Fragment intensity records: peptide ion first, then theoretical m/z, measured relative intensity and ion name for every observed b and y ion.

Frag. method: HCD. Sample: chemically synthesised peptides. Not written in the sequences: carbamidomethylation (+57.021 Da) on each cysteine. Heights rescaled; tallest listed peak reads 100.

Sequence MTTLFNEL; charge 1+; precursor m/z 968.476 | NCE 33
{132.102, 4} <y1>
{233.095, 51} <b2>
{334.143, 100} <b3>
{447.227, 41} <b4>
{522.256, 12} <y4>
{594.296, 9} <b5>
{708.339, 5} <b6>
{837.381, 13} <b7>

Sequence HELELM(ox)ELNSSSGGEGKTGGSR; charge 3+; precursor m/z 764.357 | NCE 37
{175.119, 40} <y1>
{267.109, 100} <b2>
{376.194, 26} <y4>
{380.193, 19} <b3>
{385.181, 24} <b6^2>
{453.225, 18} <y10^2>
{477.242, 68} <y5>
{509.235, 62} <b4>
{583.773, 17} <y13^2>
{605.337, 17} <y6>
{622.320, 67} <b5>
{662.358, 69} <y7>
{769.355, 38} <b6>
{848.422, 27} <y9>
{898.398, 57} <b7>
{905.444, 65} <y10>
{992.476, 71} <y11>
{1079.508, 45} <y12>
{1166.540, 50} <y13>
{1280.583, 45} <y14>

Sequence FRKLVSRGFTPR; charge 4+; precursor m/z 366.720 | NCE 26
{136.589, 1} <y2^2>
{152.592, 1} <b2^2>
{175.119, 4} <y1>
{187.113, 1} <y3^2>
{216.640, 4} <b3^2>
{260.648, 1} <y4^2>
{272.172, 14} <y2>
{273.182, 20} <b4^2>
{296.524, 1} <b7^3>
{304.177, 5} <b2>
{307.175, 2} <y8^3>
{315.531, 1} <b8^3>
{322.716, 4} <b5^2>
{344.870, 3} <y9^3>
{364.554, 1} <b9^3>
{373.219, 3} <y3>
{387.568, 2} <y10^3>
{398.237, 2} <b10^3>
{410.725, 82} <y7^2>
{430.587, 1} <b11^3>
{432.272, 25} <b3>
{439.602, 12} <y11^3>
{444.282, 1} <b7^2>
{460.259, 100} <y8^2>
{472.793, 1} <b8^2>
{516.801, 12} <y9^2>
{520.288, 1} <y4>
{545.356, 4} <b4>
{546.327, 3} <b9^2>
{577.309, 2} <y5>
{580.849, 1} <y10^2>
{596.851, 1} <b10^2>

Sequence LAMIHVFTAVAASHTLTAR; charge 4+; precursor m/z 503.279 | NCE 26
{175.119, 1} <y1>
{185.128, 24} <b2>
{246.156, 1} <y2>
{283.660, 3} <b5^2>
{309.838, 1} <y9^3>
{316.169, 2} <b3>
{333.194, 2} <b6^2>
{347.204, 3} <y3>
{349.701, 8} <y6^2>
{393.217, 8} <y7^2>
{400.223, 1} <y12^3>
{428.735, 12} <y8^2>
{457.252, 2} <b8^2>
{460.288, 6} <y4>
{464.254, 35} <y9^2>
{482.268, 2} <y14^3>
{492.770, 1} <b9^2>
{513.788, 18} <y10^2>
{527.955, 44} <y15^3>
{542.305, 1} <b10^2>
{549.307, 14} <y11^2>
{561.336, 14} <y5>
{565.649, 16} <y16^3>
{566.312, 11} <b5>
{599.831, 18} <y12^2>
{609.330, 77} <y17^3>
{633.009, 100} <y18^3>
{665.380, 5} <b6>
{673.365, 33} <y13^2>
{698.394, 8} <y6>
{722.899, 18} <y14^2>
{785.426, 10} <y7>
{791.428, 12} <y15^2>
{812.449, 3} <b7>
{847.970, 3} <y16^2>
{856.464, 9} <y8>
{913.491, 2} <y17^2>
{913.496, 2} <b8>
{927.501, 10} <y9>
{984.534, 3} <b9>
{1026.569, 2} <y10>
{1097.606, 1} <y11>
{1198.654, 1} <y12>

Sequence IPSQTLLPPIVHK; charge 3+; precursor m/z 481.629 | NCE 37
{147.113, 11} <y1>
{211.144, 22} <b2>
{284.172, 53} <y2>
{297.192, 13} <y5^2>
{298.176, 3} <b3>
{345.719, 32} <y6^2>
{383.240, 28} <y3>
{426.235, 13} <b4>
{496.324, 10} <y4>
{527.282, 72} <b5>
{593.377, 79} <y5>
{640.366, 41} <b6>
{690.430, 100} <y6>
{753.451, 7} <b7>
{803.514, 4} <y7>